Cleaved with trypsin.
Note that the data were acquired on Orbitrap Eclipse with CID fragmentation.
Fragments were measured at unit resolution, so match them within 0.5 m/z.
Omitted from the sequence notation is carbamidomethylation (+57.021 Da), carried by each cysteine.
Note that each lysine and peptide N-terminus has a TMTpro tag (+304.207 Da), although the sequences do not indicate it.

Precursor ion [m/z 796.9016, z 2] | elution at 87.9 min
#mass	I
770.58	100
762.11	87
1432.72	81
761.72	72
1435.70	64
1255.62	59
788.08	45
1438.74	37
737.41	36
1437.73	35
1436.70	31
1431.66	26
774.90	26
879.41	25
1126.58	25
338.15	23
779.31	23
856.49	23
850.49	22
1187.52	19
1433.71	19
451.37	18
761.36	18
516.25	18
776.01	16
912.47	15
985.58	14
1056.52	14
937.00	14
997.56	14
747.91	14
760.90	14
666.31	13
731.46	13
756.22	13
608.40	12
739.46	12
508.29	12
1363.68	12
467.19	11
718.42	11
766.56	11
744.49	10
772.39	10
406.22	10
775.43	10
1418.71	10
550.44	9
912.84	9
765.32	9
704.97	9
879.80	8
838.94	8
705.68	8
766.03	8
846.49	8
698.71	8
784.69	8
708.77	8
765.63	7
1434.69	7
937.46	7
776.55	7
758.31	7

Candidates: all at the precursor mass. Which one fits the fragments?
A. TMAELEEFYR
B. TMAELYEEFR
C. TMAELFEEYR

C, sequence TMAELFEEYR. In terms of matched b and y ions, the counts are 11 for A, 10 for B and 14 for C.

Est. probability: 99%
Fragment ions:
y2	338.15
y3	467.19
y6	856.49
y7	985.58
y8	1056.52
y9	1187.52
b1	406.22
b3	608.40
b4	737.41
b5	850.49
b6	997.56
b7	1126.58
b8	1255.62
b9	1418.71
precursor-H2O++	788.08